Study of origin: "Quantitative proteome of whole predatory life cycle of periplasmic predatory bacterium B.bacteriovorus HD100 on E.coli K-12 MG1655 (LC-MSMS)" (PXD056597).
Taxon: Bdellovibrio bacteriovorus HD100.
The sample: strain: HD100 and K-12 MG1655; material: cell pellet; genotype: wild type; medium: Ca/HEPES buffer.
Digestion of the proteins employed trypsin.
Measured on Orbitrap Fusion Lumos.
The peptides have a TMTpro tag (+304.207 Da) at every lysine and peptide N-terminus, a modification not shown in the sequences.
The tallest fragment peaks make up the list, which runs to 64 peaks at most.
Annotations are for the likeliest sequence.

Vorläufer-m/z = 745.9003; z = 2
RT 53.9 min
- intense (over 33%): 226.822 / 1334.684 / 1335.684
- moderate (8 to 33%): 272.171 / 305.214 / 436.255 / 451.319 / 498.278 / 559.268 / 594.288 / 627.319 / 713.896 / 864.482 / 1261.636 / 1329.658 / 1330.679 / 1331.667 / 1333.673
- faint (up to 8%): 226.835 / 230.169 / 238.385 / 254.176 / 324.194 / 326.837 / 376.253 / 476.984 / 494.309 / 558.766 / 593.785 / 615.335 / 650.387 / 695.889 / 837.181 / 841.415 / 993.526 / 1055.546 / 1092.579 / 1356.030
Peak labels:
ion	m/z
y4+	498.278
y5+	627.319
y7+	841.415
y9+	1055.546
b1+	436.255
b3+	650.387
b5+	864.482
b6+	993.526
b8++	615.335
intact tag	305.214
Sequences that fit:
* MTIVDEVHSR (99%)
Elemental formula: C57[13C]7H108N16[15N]2O20S
Mass error: -1.5 ppm
Intensity explained: 20%
Cleavages seen: 5 of 9
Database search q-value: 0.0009
Protein's organism: Bdellovibrio bacteriovorus
Observed mass: 1489.786 Da